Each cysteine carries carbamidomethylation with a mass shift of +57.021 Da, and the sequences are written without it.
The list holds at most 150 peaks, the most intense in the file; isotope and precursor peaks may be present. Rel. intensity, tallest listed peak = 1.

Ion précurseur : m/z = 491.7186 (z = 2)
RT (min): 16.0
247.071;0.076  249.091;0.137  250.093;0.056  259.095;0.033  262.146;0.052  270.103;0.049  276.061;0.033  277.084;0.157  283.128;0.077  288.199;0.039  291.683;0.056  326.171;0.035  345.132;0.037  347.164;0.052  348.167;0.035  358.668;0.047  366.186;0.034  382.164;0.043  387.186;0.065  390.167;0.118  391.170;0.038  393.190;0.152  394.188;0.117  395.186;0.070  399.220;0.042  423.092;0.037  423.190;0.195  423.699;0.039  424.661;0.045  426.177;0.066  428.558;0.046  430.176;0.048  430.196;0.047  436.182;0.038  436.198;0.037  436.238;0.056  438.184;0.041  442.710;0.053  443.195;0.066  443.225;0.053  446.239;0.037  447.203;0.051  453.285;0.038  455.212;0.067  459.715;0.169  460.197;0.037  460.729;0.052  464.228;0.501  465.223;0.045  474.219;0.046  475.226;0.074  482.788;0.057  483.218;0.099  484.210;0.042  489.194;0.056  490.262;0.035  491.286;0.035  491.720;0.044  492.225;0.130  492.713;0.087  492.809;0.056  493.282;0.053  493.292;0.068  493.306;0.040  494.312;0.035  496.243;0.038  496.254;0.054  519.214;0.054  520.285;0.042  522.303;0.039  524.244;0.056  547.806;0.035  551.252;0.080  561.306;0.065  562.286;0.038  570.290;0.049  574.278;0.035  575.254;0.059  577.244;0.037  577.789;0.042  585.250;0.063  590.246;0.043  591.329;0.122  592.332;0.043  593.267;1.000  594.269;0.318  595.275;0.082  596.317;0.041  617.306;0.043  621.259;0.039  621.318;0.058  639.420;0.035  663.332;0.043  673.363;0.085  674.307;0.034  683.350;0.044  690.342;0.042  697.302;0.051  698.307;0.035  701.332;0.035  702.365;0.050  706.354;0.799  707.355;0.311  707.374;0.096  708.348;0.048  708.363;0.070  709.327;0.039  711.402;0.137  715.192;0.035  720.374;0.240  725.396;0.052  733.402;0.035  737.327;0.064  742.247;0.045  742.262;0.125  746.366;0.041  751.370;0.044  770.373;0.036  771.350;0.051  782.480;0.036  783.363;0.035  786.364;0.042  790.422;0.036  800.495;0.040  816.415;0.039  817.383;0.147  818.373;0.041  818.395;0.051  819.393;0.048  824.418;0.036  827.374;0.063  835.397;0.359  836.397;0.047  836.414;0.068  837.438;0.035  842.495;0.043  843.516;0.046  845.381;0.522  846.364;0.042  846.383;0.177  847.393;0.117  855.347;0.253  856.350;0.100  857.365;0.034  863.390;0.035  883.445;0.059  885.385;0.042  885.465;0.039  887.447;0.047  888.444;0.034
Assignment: M[+15.9949]ELEAMSR [99%]
Elemental formula: C38H67N11O15S2; Monoisotopic mass: 981.4260 Da; Error: -3.4 ppm; Share of listed intensity explained: 38%; Backbone bonds with an ion: 6 of 7; Taxon: Homo sapiens; Neutral mass: 981.423 Da; Residues the ladder does not order: S7-R8
What each peak is: 262.15: y2; 393.19: y3; 464.23: y4; 593.27: y5; 706.35: y6; 835.40: y7; 277.08: b2; 390.17: b3; 519.21: b4; 590.25: b5; 447.20: y4-NH3; 575.25: y5-H2O; 817.38: y7-H2O; 818.37: y7-NH3; 326.17: b3-CH4SO; 455.21: b4-CH4SO; 249.09: a2; 491.72: parent²⁺; 250.09: a2 13C; 391.17: b3 13C; 594.27: y5 13C; 595.28: y5 13C2; 707.36: y6 13C; 708.36: y6 13C2; 836.40: y7 13C

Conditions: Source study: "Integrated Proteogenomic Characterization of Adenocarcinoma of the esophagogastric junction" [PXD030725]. Derived from Homo sapiens. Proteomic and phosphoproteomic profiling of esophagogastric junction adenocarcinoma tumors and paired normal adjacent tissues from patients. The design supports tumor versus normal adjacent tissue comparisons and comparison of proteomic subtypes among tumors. Sample conditions: material: esophagogastric junction tissue. Digestion enzyme: trypsin. Run on autoflex.